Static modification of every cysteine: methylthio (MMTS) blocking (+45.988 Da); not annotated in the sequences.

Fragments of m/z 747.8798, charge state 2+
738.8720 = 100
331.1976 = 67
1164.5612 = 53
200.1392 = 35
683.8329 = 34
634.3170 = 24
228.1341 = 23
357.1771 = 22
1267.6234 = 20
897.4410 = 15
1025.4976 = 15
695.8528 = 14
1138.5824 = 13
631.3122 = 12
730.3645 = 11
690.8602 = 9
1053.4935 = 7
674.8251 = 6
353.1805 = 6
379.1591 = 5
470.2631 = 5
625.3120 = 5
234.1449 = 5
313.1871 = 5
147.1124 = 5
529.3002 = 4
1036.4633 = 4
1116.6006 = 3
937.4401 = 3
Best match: not identified

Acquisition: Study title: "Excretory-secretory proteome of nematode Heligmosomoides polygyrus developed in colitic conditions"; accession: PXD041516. Source species: Heligmosomoides polygyrus bakeri. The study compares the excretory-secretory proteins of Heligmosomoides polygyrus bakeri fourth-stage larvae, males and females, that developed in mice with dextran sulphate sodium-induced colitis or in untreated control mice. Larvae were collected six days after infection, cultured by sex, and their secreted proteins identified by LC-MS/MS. Recorded for this sample: material: excretory-secretory products; time: L4 stage (6 days post infection). Digestion: trypsin. These spectra were measured on LTQ Orbitrap Elite.